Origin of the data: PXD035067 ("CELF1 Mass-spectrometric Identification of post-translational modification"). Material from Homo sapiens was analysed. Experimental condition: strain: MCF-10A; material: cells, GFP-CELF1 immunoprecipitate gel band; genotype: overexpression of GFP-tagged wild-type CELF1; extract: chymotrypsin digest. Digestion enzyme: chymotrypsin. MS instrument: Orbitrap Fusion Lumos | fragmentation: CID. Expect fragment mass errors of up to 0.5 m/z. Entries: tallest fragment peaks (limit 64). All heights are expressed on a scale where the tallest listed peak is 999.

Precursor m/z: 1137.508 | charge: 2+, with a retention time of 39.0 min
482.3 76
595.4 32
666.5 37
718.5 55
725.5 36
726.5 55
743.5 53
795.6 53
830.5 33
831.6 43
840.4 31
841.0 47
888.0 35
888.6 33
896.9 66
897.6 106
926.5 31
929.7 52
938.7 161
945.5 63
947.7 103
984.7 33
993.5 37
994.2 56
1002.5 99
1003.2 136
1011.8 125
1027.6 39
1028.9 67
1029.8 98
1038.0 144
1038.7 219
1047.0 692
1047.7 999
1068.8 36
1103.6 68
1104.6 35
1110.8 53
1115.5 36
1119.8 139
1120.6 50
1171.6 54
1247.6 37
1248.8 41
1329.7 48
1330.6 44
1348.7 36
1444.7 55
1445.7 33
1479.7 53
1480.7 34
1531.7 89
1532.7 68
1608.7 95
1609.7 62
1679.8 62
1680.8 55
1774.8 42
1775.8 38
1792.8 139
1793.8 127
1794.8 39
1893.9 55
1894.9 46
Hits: {"NGGLGSSGLSN(deam)GTGSTMEALTQAY": "98%"}
Modified residues: deamidation on N11 | Chemical formula: C92H148N26O39S | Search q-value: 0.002 | Species: Homo sapiens | Neutral mass: 2273.001 Da
Peak labels:
482.3	y4
595.4	y5
666.5	y6
725.5	b9-H2O
726.5	b9-NH3
743.5	b9
795.6	y7
830.5	b10
926.5	y8
945.5	b11
1002.5	b12
1027.6	y9
1103.6	b13
1104.6	b13 13C
1171.6	y11
1247.6	b15
1329.7	y13
1348.7	b16
1444.7	y14
1445.7	y14 13C
1479.7	b17
1480.7	b17 13C
1531.7	y15
1532.7	y15 13C
1608.7	b18
1609.7	b18 13C
1679.8	b19
1680.8	b19 13C
1774.8	b20-H2O
1792.8	b20
1793.8	b20 13C
1893.9	b21
1894.9	b21 13C